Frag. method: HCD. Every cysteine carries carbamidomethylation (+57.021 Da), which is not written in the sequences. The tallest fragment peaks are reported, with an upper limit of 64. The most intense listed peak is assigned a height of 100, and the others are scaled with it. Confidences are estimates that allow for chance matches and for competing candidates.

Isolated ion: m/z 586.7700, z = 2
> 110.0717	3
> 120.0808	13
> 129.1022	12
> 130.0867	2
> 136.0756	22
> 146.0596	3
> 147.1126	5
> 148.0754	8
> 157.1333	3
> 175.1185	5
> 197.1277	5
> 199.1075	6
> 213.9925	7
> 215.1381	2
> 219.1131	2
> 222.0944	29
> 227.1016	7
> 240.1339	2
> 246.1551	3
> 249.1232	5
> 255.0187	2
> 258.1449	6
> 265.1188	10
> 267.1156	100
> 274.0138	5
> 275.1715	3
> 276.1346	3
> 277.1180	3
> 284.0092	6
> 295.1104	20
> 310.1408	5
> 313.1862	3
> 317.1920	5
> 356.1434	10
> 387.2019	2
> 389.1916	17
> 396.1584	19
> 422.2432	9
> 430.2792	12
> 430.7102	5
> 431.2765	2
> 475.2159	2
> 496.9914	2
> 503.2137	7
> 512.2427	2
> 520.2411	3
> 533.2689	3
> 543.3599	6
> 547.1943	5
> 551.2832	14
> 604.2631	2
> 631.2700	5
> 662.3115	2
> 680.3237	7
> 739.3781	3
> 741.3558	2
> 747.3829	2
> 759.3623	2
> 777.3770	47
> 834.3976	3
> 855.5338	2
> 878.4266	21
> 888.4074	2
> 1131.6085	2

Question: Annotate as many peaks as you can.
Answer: 120.0808 imm(F); 129.1022 y1-H2O; 130.0867 y1-NH3; 136.0756 imm(Y); 147.1126 y1; 199.1075 int. TP; 227.1016 int. PE; 249.1232 int. EF-CO; 258.1449 y2-NH3; 265.1188 int. YT; 267.1156 a2; 275.1715 y2; 276.1346 int. FQ; 277.1180 int. EF; 295.1104 b2; 356.1434 int. PEE; 389.1916 y6++; 396.1584 b3; 422.2432 y3; 430.7102 y7-H2O++; 503.2137 int. PEEF; 512.2427 y8-H2O++; 533.2689 y4-H2O; 551.2832 y4; 631.2700 int. PEEFQ; 662.3115 y5-H2O; 680.3237 y5; 759.3623 y6-H2O; 777.3770 y6; 878.4266 y7

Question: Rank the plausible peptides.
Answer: MYTPEEFQK 0.99

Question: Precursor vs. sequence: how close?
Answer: m/z (calc) = 586.7683; error = +3.0 ppm.